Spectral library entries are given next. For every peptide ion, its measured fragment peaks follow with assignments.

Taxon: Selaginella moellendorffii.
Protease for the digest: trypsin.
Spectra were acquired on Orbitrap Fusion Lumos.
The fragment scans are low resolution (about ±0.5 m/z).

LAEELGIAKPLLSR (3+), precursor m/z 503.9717
185.22;4 "b2"
281.16;2
293.28;4
298.21;2
299.17;4
314.26;2
352.34;2
398.31;2
402.45;2
411.10;4
415.39;2
420.07;2
426.91;2
443.18;2
451.73;2
471.27;3
478.11;8 "y9(2+)"
482.08;2
485.36;2
486.43;7
487.30;2
488.59;5
489.48;2
491.99;3
494.27;4
495.08;6
495.95;7
497.09;4
497.80;2
534.72;7
555.21;2
585.51;8 "y5"
586.53;4 "y5+i"
589.48;2
599.04;9 "y11(2+)"
599.89;2
604.41;2
607.38;2
617.61;2
630.66;2
647.01;2
650.63;2
654.74;4
655.66;3
663.70;100 "y12(2+)"
664.62;14
672.76;2
688.57;2
689.59;2
699.25;30 "y13(2+)"
700.08;5
704.73;2
708.41;3
709.60;2
758.71;2
759.65;3
771.60;5
779.65;3
795.58;2
797.69;2
798.65;2
821.63;6
822.60;5
925.83;2
ID confidence: 0.99

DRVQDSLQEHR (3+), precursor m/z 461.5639
276.43;9
285.36;6
312.26;10 "y2"
331.29;4
332.41;4
341.93;11 "y5(2+)"
342.92;5
351.24;8
376.61;9
385.39;58 "y6(2+)"
386.33;5
393.74;4
398.67;7
407.92;5 "b7(2+)"
417.68;7
423.48;31 "y10(3+)"
431.42;7
433.41;5
434.60;5
441.31;30 "y3"
442.28;9 "y3+i"
443.45;12
444.46;5
445.25;14
447.51;6
449.28;30
450.28;32
451.46;9
452.20;12
453.12;11
455.57;100
499.44;7 "b4"
513.64;7
521.58;5
527.18;7
552.50;10
561.70;5
569.45;56 "y4"
570.60;68
571.57;17
573.57;4
578.22;4
579.03;48
585.88;15
586.49;12
591.16;7
597.54;5
605.14;8 "b10(2+)"
614.45;48 "b5"
615.40;14 "b5+i"
627.19;66
628.24;49
634.56;16 "y10(2+)"
639.00;5
642.89;9
647.82;5
648.62;6
682.53;6 "y5"
683.53;14
684.55;5
701.52;33 "b6"
702.51;11 "b6+i"
814.60;14 "b7"
815.64;6 "b7+i"
ID confidence: 0.99